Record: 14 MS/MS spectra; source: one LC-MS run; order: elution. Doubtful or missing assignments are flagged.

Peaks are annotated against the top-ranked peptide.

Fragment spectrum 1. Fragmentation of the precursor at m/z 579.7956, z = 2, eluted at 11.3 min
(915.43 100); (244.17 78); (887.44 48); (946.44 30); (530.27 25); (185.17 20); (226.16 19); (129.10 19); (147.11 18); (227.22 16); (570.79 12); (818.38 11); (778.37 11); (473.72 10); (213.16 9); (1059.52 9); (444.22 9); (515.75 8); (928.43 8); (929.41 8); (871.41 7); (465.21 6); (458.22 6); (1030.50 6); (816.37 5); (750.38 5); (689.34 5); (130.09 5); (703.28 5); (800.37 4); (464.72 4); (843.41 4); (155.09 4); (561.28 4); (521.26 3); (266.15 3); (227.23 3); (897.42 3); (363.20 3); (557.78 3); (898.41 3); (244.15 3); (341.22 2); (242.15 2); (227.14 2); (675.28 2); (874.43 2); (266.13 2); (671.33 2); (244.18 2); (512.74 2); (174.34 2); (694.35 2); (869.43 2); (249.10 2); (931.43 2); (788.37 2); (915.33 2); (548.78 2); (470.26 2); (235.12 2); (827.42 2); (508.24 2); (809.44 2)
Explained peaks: -
Peptide: no confident match

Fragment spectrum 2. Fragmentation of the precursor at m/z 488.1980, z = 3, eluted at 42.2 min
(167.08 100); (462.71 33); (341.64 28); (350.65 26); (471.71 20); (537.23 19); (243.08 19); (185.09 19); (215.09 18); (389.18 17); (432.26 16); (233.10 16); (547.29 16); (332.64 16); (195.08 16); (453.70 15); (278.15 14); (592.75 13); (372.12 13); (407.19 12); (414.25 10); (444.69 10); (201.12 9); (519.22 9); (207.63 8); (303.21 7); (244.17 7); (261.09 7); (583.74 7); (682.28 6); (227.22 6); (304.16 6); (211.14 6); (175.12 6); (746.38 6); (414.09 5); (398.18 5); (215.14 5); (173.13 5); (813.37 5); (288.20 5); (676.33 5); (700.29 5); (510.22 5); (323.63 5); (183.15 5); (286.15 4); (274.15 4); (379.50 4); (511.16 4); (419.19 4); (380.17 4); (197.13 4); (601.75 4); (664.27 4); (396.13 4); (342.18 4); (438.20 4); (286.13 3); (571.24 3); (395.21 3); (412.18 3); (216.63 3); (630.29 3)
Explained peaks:
m/z 207.63: y3-H2O^2
m/z 216.63: y3^2
m/z 233.10: a2
m/z 243.08: b2-H2O
m/z 261.09: b2
m/z 274.15: y4^2
m/z 286.15: int(ER)
m/z 303.21: y2
m/z 341.64: y5-H2O^2
m/z 350.65: y5^2
m/z 372.12: b3-H2O
m/z 396.13: int(ELE(+23.96))
m/z 398.18: y6-H2O^2
m/z 407.19: y6^2
m/z 414.25: y3-H2O
m/z 432.26: y3
m/z 462.71: y7-H2O^2
m/z 471.71: y7^2
m/z 511.16: int(ELE(+23.96)D)
m/z 537.23: y8^2
m/z 547.29: y4
m/z 592.75: y9-H2O^2
m/z 601.75: y9^2
m/z 682.28: y5-H2O
m/z 700.29: y5
m/z 813.37: y6
Peptide: EMEMELEDERK plus an aluminium ion in place of three protons (+23.958 Da), site not determined
Estimated confidence: fairly confident

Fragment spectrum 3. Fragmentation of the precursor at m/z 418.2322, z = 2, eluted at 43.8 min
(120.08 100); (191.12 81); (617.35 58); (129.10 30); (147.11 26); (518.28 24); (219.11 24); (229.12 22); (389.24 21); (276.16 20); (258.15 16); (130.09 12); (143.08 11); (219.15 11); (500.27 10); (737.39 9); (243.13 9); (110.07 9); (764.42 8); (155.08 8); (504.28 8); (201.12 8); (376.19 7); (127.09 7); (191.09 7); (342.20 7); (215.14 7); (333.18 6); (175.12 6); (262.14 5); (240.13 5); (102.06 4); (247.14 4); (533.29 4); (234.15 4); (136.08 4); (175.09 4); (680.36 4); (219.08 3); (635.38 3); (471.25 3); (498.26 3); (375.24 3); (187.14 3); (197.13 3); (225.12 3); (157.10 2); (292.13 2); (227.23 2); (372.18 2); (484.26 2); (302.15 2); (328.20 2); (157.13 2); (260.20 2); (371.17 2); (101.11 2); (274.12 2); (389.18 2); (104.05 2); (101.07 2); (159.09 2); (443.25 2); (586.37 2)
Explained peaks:
m/z 101.11: imm(K)
m/z 102.06: imm(E)
m/z 120.08: imm(F)
m/z 129.10: y1-H2O
m/z 130.09: y1-NH3
m/z 147.11: y1
m/z 191.12: a2
m/z 201.12: int(VE-CO)
m/z 215.14: int(EI-CO)
m/z 219.11: b2
m/z 219.15: int(FV-CO)
m/z 225.12: int(EI-H2O)
m/z 229.12: int(VE)
m/z 243.13: int(EI)
m/z 247.14: int(FV)
m/z 258.15: y2-H2O
m/z 276.16: y2
m/z 342.20: int(VEI)
m/z 372.18: int(EIE)
m/z 376.19: int(FVE)
m/z 389.24: y3
m/z 471.25: int(VEIE)
m/z 500.27: y4-H2O
m/z 518.28: y4
m/z 617.35: y5
m/z 764.42: y6
Peptide: AFVEIEK
Estimated confidence: confident

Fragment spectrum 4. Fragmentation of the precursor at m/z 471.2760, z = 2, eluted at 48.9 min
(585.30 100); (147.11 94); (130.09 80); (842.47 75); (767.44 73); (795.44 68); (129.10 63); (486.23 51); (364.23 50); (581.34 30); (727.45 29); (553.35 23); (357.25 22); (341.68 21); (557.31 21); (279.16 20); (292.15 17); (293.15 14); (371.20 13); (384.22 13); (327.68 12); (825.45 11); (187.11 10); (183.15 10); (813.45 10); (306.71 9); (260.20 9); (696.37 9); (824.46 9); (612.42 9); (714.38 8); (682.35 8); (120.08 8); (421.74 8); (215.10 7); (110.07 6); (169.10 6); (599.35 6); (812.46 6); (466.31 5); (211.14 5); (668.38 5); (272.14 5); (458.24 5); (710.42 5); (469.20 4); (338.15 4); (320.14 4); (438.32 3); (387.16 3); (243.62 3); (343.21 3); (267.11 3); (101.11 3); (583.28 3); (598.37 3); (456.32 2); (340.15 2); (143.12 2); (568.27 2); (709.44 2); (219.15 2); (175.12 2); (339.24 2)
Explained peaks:
m/z 101.11: imm(K)
m/z 129.10: y1-H2O
m/z 130.09: y1-NH3
m/z 147.11: y1
m/z 183.15: int(PL-CO)
m/z 187.11: a2
m/z 211.14: int(PL)
m/z 215.10: b2
m/z 243.62: b4^2
m/z 260.20: y2
m/z 272.14: int(DR)
m/z 293.15: b5^2
m/z 306.71: y5^2
m/z 339.24: y3-H2O
m/z 341.68: b6^2
m/z 357.25: y3
m/z 364.23: y6^2
m/z 371.20: int(DRV)
m/z 387.16: int(DDR)
m/z 421.74: y7^2
m/z 456.32: y4
m/z 458.24: a4
m/z 466.31: int(RVPL)
m/z 469.20: b4-NH3
m/z 486.23: b4
m/z 557.31: a5
m/z 568.27: b5-NH3
m/z 585.30: b5
m/z 612.42: y5
m/z 682.35: b6
m/z 709.44: y6-H2O
m/z 710.42: y6-NH3
m/z 727.45: y6
m/z 767.44: a7
m/z 795.44: b7
m/z 824.46: y7-H2O
m/z 825.45: y7-NH3
m/z 842.47: y7
Peptide: VDDRVPLK
Estimated confidence: confident

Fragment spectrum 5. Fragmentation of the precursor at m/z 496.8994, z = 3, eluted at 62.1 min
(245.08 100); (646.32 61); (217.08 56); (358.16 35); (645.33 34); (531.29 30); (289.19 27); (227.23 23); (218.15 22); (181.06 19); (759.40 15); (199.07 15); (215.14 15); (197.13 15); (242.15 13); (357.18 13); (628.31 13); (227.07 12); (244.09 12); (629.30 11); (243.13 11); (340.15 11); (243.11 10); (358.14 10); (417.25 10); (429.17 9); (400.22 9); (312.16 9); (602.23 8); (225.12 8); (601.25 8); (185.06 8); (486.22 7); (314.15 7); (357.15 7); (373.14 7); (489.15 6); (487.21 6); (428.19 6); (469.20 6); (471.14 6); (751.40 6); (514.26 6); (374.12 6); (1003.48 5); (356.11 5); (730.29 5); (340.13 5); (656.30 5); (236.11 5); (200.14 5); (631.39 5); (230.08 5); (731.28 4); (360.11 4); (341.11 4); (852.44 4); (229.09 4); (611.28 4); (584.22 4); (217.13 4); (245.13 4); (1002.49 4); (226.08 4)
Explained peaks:
m/z 200.14: y2-H2O
m/z 215.14: int(EL-CO)
m/z 217.08: a2
m/z 218.15: y2
m/z 225.12: int(EL-H2O)
m/z 227.07: b2-H2O
m/z 230.08: int(N(+0.98)N)
m/z 242.15: int(LQ)
m/z 243.11: int(NQ)
m/z 243.13: int(EL)
m/z 244.09: int(QD)
m/z 245.08: b2
m/z 289.19: y3
m/z 314.15: int(NQA)
m/z 340.15: b3-H2O
m/z 357.18: int(LQD)
m/z 358.14: int(N(+0.98)NQ)
m/z 358.16: b3
m/z 373.14: int(QDE)
m/z 400.22: y4-NH3
m/z 417.25: y4
m/z 429.17: int(N(+0.98)NQA)
m/z 469.20: b4-NH3
m/z 486.22: b4
m/z 514.26: y5-NH3
m/z 531.29: y5
m/z 584.22: b5-NH3
m/z 601.25: b5
m/z 629.30: y6-NH3
m/z 646.32: y6
m/z 730.29: b6
m/z 759.40: y7
m/z 1003.48: y9
Peptide: DELQDEIN(+0.98)NQAAK
Estimated confidence: confident

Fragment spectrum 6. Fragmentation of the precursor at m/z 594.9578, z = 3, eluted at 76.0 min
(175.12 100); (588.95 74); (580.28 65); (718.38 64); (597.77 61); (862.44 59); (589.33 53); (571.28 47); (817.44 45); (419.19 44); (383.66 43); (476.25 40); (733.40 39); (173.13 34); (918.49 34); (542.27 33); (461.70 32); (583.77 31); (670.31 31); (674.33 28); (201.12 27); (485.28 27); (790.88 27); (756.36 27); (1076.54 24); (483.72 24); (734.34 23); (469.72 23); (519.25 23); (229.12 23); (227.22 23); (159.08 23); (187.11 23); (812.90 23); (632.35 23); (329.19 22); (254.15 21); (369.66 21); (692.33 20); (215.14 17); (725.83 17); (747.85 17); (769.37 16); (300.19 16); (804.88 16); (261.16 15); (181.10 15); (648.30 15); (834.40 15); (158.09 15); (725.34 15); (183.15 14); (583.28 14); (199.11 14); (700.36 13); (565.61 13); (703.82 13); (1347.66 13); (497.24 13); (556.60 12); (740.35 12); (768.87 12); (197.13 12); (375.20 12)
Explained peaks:
m/z 158.09: y1-NH3
m/z 159.08: b2
m/z 175.12: y1
m/z 254.15: b3-H2O
m/z 300.19: int(VTV)
m/z 375.20: y3
m/z 476.25: y4
m/z 542.27: y14^3
m/z 571.28: y15^3
m/z 588.95: prec-H2O^3
m/z 589.33: y5
m/z 648.30: y11-NH3^2
m/z 692.33: y12^2
m/z 700.36: y6-H2O
m/z 718.38: y6
m/z 747.85: y13-NH3^2
m/z 756.36: y13^2
m/z 812.90: y14^2
m/z 817.44: y7
m/z 918.49: y8
Peptide: ASLQAEQVTVELTAER with a calcium ion in place of two protons (+37.947 Da) (unlocalised)
Estimated confidence: fairly confident

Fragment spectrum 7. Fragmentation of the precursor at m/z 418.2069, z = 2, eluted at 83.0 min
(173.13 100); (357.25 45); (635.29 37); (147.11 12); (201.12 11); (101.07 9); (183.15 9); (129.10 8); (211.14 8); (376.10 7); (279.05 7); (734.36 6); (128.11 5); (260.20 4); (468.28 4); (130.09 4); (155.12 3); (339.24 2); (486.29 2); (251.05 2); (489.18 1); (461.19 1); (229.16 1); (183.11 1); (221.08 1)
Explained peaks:
m/z 129.10: y1-H2O
m/z 130.09: y1-NH3
m/z 147.11: y1
m/z 173.13: a2
m/z 183.11: b2-H2O
m/z 183.15: int(PL-CO)
m/z 201.12: b2
m/z 211.14: int(PL)
m/z 251.05: int(C[+45.9877]E-CO)
m/z 260.20: y2
m/z 279.05: int(C[+45.9877]E)
m/z 339.24: y3-H2O
m/z 357.25: y3
m/z 376.10: int(C[+45.9877]EP)
m/z 468.28: y4-H2O
m/z 486.29: y4
m/z 489.18: int(C[+45.9877]EPL)
m/z 635.29: y5
m/z 734.36: y6
Peptide: TVC[+45.9877]EPLK
Estimated confidence: fairly confident

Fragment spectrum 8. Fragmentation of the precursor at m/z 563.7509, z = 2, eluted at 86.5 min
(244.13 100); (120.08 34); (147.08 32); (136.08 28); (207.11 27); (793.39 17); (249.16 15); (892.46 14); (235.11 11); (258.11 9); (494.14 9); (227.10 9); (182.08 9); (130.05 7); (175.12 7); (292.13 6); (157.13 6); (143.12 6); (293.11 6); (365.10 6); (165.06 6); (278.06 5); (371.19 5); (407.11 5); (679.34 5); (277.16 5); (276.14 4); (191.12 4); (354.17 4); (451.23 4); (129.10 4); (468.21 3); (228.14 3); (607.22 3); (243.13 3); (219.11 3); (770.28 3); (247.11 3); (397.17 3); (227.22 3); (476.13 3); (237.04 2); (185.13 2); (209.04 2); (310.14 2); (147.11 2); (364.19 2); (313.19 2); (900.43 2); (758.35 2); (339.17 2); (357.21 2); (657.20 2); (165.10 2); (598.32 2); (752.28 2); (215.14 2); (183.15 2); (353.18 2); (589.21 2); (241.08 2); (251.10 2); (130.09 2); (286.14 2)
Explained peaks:
m/z 130.05: y1-NH3
m/z 136.08: imm(Y)
m/z 147.08: y1
m/z 209.04: int(SC[+45.9877]-CO)
m/z 215.14: int(EL-CO)
m/z 227.10: y2-NH3
m/z 237.04: int(SC[+45.9877])
m/z 243.13: int(EL)
m/z 244.13: y2
m/z 249.16: a2
m/z 251.10: int(YS)
m/z 258.11: int(QE)
m/z 277.16: b2
m/z 278.06: int(C[+45.9877]Q)
m/z 353.18: int(QEL-H2O)
m/z 357.21: y3
m/z 364.19: b3
m/z 365.10: int(SC[+45.9877]Q)
m/z 371.19: int(QEL)
m/z 407.11: int(C[+45.9877]QE)
m/z 494.14: int(SC[+45.9877]QE)
m/z 752.28: b6-H2O
m/z 770.28: b6
Peptide: LYSC[+45.9877]QELPQ
Estimated confidence: tentative

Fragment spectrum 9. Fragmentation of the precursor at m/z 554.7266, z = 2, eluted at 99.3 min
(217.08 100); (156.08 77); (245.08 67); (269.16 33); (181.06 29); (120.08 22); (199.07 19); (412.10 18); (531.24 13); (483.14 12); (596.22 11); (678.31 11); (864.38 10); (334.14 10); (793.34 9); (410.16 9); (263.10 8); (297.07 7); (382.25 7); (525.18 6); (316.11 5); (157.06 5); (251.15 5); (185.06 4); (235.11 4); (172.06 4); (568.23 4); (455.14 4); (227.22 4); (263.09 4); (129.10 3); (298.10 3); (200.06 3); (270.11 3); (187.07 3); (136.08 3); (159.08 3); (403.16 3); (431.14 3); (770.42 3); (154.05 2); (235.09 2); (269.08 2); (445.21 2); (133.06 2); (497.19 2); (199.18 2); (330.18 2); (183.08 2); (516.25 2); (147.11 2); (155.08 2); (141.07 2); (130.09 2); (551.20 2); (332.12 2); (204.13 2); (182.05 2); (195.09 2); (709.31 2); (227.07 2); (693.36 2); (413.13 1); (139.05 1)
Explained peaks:
m/z 120.08: imm(F)
m/z 156.08: y1
m/z 159.08: int(AD-CO)
m/z 187.07: int(AD)
m/z 217.08: a2
m/z 227.07: b2-H2O
m/z 235.09: int(C[+45.9877]I-CO)
m/z 235.11: int(DF-CO)
m/z 245.08: b2
m/z 251.15: y2-H2O
m/z 263.09: int(C[+45.9877]I)
m/z 263.10: int(DF)
m/z 269.08: int(FC[+45.9877]-CO)
m/z 269.16: y2
m/z 297.07: int(FC[+45.9877])
m/z 298.10: b3-H2O
m/z 316.11: b3
m/z 334.14: int(ADF)
m/z 382.25: y3
m/z 410.16: int(FC[+45.9877]I)
m/z 412.10: int(DFC[+45.9877])
m/z 413.13: b4-H2O
m/z 431.14: b4
m/z 483.14: int(ADFC[+45.9877])
m/z 525.18: int(DFC[+45.9877]I)
m/z 531.24: y4
m/z 678.31: y5
m/z 793.34: y6
m/z 864.38: y7
Peptide: DEADFC[+45.9877]IIH
Estimated confidence: fairly confident

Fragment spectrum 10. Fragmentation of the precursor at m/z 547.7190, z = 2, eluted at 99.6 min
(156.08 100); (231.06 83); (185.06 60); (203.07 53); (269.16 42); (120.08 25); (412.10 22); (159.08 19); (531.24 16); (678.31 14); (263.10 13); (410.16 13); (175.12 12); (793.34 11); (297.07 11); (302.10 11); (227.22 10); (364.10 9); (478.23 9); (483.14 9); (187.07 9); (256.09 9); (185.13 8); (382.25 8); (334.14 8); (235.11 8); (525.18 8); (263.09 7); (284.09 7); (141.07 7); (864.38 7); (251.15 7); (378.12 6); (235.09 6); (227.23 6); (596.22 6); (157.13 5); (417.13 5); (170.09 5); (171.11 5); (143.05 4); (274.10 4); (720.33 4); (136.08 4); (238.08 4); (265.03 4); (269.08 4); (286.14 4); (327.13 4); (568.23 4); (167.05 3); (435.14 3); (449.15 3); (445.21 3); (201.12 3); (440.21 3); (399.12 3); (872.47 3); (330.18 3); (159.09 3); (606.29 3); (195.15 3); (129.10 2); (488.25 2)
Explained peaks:
m/z 120.08: imm(F)
m/z 156.08: y1
m/z 159.08: int(DA-CO)
m/z 187.07: int(DA)
m/z 203.07: a2
m/z 231.06: b2
m/z 235.09: int(C[+45.9877]I-CO)
m/z 235.11: int(DF-CO)
m/z 251.15: y2-H2O
m/z 263.09: int(C[+45.9877]I)
m/z 263.10: int(DF)
m/z 269.08: int(FC[+45.9877]-CO)
m/z 269.16: y2
m/z 274.10: a3
m/z 284.09: b3-H2O
m/z 297.07: int(FC[+45.9877])
m/z 302.10: b3
m/z 334.14: int(ADF)
m/z 382.25: y3
m/z 399.12: b4-H2O
m/z 410.16: int(FC[+45.9877]I)
m/z 412.10: int(DFC[+45.9877])
m/z 417.13: b4
m/z 483.14: int(ADFC[+45.9877])
m/z 525.18: int(DFC[+45.9877]I)
m/z 531.24: y4
m/z 678.31: y5
m/z 793.34: y6
m/z 864.38: y7
Peptide: DDADFC[+45.9877]IIH
Estimated confidence: fairly confident

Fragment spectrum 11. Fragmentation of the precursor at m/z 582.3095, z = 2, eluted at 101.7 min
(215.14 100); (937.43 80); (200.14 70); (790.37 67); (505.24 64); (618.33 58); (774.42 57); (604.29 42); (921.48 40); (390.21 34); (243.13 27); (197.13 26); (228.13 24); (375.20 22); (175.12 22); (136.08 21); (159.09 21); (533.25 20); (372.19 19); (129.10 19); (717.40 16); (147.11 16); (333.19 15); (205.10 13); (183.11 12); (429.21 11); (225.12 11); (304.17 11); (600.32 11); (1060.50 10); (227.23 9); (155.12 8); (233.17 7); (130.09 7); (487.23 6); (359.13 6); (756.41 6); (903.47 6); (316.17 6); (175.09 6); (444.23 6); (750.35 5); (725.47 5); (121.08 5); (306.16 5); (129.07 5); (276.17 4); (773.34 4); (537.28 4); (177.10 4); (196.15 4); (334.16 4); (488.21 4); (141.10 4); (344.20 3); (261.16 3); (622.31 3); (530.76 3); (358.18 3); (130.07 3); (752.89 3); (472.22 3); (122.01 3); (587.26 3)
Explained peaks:
m/z 129.10: y1-H2O
m/z 130.09: y1-NH3
m/z 147.11: y1
m/z 159.09: imm(W)
m/z 177.10: int(FG-CO)
m/z 205.10: int(FG)
m/z 215.14: a2
m/z 225.12: b2-H2O
m/z 233.17: int(LF-CO)
m/z 243.13: b2
m/z 261.16: int(LF)
m/z 304.17: int(FGV)
m/z 316.17: y2-NH3
m/z 333.19: y2
m/z 359.13: int(N(+0.98)GW)
m/z 372.19: b3-H2O
m/z 390.21: y3
m/z 429.21: b4-H2O
m/z 472.22: int(LN(+0.98)GW)
m/z 487.23: y4-H2O
m/z 488.21: y4-NH3
m/z 505.24: y4
m/z 618.33: y5
m/z 717.40: y6
m/z 921.48: y8
Peptide: ELFGVLN(+0.98)GWK
Estimated confidence: confident

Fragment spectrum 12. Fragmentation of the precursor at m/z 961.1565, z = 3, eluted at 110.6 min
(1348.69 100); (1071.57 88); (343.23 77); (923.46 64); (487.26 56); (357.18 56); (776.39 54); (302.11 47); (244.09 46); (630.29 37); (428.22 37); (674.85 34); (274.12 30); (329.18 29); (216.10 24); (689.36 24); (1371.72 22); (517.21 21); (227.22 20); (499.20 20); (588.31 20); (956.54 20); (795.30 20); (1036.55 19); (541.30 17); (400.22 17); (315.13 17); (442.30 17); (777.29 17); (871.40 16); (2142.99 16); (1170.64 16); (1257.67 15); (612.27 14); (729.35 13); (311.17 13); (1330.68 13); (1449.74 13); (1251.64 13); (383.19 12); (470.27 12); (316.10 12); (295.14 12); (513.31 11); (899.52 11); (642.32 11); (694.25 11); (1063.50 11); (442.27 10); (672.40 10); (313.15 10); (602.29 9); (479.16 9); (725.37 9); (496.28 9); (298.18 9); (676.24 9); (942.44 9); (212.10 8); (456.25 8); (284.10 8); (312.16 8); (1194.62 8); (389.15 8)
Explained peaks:
m/z 216.10: a3
m/z 244.09: b3
m/z 298.18: int(PVT)
m/z 329.18: a4
m/z 343.23: y3
m/z 357.18: b4
m/z 400.22: int(VNSV)
m/z 442.30: y4
m/z 456.25: int(PVTSA)
m/z 513.31: a6
m/z 541.30: b6
m/z 642.32: int(PVTSAW)
m/z 672.40: y6
m/z 899.52: y9
m/z 956.54: y10
m/z 1071.57: y11
m/z 1170.64: y12
m/z 1257.67: y13
m/z 1371.72: y14
Peptide: GDAIIAPVTSAWNDVNSVN(+0.98)GGGLTEVPVK
Estimated confidence: fairly confident

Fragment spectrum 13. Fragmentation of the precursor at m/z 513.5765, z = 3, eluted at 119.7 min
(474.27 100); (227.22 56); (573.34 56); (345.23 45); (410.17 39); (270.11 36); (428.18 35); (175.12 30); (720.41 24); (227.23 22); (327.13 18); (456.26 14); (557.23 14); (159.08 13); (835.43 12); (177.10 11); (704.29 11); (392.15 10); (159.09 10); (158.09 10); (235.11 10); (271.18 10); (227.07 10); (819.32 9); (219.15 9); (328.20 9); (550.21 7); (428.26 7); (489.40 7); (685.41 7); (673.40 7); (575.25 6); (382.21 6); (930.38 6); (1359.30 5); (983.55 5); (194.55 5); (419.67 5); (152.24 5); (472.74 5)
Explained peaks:
m/z 158.09: y1-NH3
m/z 159.08: int(GT)
m/z 175.12: y1
m/z 270.11: b2
m/z 271.18: y2-NH3
m/z 327.13: b3
m/z 328.20: y3-NH3
m/z 345.23: y3
m/z 392.15: int(FED)
m/z 410.17: b4-H2O
m/z 428.18: b4
m/z 456.26: y4-H2O
m/z 474.27: y4
m/z 557.23: b5-H2O
m/z 573.34: y5
m/z 575.25: b5
m/z 704.29: b6
m/z 720.41: y6
m/z 819.32: b7
m/z 835.43: y7
Peptide: (+26.02)-DQGTFEDFVEGLR
Estimated confidence: fairly confident

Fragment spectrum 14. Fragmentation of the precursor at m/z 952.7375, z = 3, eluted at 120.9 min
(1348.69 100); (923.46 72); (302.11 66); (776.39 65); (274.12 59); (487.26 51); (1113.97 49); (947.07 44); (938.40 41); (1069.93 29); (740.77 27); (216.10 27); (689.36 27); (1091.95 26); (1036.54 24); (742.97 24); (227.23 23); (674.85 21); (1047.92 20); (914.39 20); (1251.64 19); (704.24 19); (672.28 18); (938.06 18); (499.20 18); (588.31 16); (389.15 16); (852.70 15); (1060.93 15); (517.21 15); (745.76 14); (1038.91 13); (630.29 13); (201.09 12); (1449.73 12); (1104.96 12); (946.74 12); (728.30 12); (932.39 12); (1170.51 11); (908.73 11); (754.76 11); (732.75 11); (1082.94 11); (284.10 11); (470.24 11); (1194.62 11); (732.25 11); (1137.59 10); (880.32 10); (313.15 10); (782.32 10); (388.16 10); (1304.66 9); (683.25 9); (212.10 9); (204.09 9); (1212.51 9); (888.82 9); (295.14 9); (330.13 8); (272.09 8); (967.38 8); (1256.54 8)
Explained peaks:
m/z 212.10: int(PGG)
m/z 216.10: int(SQ)
m/z 274.12: a2
m/z 284.10: b2-H2O
m/z 302.11: b2
m/z 313.15: int(TPGG)
m/z 389.15: b3
m/z 470.24: y5-NH3
m/z 487.26: y5
m/z 499.20: b4-H2O
m/z 517.21: b4
m/z 588.31: y6
m/z 630.29: b5
m/z 674.85: y14^2
m/z 689.36: y7
m/z 776.39: y8
m/z 880.32: b7
m/z 914.39: y25^3
m/z 923.46: y9
m/z 946.74: prec-H2O^3
m/z 947.07: prec-NH3^3
m/z 1036.54: y10
m/z 1104.96: y21-H2O^2
m/z 1113.97: y21^2
m/z 1137.59: y11
m/z 1170.51: y22^2
m/z 1194.62: y12
m/z 1251.64: y13
m/z 1348.69: y14
m/z 1449.73: y15
Peptide: DWSQLPDC(+45.99)YSQTPGGTLFSTTPGGTR + a calcium ion in place of two protons (+37.947 Da) (site open)
Estimated confidence: tentative

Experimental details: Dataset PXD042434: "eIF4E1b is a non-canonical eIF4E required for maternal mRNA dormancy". In terms of species, the sample is from Danio rerio. The study asks how the germline-specific cap-binding protein eIF4E1b stores and represses maternal mRNAs in zebrafish. Interaction partners were identified by anti-GFP immunoprecipitation with mass spectrometry from oocytes and embryos expressing GFP-tagged eIF4E1b or eIF4E1c, with wild-type lysates as bead controls. TMT proteomics of embryo stages and proteomics of mutant gonads were also performed. Proteolysis was carried out with trypsin. Fragmentation method: HCD.